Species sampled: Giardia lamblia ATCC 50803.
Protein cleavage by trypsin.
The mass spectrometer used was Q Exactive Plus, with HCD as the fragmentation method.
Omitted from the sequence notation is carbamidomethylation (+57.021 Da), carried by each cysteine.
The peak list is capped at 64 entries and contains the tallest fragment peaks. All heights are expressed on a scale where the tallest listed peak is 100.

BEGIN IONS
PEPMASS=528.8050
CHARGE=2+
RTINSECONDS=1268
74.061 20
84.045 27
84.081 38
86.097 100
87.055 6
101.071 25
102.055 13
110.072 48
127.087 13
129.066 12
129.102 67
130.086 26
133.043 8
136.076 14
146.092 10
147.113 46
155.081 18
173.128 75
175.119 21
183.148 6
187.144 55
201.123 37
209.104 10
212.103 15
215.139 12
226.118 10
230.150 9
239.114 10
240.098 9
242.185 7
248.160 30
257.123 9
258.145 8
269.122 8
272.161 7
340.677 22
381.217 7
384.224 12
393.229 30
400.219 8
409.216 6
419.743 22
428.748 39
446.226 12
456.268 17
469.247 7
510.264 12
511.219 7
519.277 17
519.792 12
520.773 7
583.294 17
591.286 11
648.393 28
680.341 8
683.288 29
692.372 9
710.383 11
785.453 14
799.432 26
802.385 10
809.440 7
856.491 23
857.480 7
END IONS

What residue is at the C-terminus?
K (lysine).

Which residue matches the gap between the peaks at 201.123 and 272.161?
Between the peaks lies a gap of 71.038, matching alanine (A), for which the residue mass is 71.037.

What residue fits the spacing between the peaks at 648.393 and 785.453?
Between the peaks lies a gap of 137.060, matching histidine (H), for which the residue mass is 137.059.

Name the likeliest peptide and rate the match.
SIAHTSLVTK (0.99)

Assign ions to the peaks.
immonium T 74.061, immonium K-NH3 84.081, immonium L/I 86.097, immonium H 110.072, y(1)-H2O 129.102, y(1)-NH3 130.086, y(1) 147.113, a(2) 173.128, b(2) 201.123, internal AH 209.104, y(2)-H2O 230.150, internal HT 239.114, y(2) 248.160, b(3) 272.161, y(7)-H2O^2 384.224, y(7)^2 393.229, b(4) 409.216, y(8)-H2O^2 419.743, y(8)^2 428.748, b(5) 510.264, y(6) 648.393, b(7)-H2O 692.372, b(7) 710.383, y(7) 785.453, y(8) 856.491

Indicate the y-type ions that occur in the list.
y1, y2, y6, y7 and y8.

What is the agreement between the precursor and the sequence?
That is an error of -1.9 ppm, since the calculated m/z is 528.8060.